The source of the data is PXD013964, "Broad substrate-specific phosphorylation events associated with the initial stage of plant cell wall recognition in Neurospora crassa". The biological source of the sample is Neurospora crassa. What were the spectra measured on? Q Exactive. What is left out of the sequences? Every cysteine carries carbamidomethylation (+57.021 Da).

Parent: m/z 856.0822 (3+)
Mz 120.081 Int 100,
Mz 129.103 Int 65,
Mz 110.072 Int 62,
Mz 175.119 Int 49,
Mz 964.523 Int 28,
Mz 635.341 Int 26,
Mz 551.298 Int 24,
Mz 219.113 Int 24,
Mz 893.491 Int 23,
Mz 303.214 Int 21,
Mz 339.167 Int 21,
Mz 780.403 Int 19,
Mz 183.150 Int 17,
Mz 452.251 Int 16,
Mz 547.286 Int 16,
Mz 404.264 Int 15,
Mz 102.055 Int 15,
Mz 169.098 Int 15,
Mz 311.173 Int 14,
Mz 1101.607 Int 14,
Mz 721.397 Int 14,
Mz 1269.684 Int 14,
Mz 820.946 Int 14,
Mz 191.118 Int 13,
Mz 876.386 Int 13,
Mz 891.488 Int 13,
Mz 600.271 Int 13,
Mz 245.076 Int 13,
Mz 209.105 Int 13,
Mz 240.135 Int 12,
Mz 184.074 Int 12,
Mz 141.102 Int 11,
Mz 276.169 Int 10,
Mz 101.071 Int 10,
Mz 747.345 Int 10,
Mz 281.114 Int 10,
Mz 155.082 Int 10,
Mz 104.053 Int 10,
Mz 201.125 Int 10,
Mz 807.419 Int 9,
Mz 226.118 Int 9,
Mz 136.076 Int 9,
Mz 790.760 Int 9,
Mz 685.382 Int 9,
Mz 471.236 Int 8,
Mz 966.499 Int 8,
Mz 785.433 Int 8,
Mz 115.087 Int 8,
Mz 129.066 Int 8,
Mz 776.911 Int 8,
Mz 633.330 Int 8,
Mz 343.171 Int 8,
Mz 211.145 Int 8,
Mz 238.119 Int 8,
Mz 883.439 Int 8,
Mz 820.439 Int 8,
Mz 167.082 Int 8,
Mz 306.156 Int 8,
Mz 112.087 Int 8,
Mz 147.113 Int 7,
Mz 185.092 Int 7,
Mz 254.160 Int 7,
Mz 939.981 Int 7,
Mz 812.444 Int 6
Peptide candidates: none found
Neutral mass: 2565.225 Da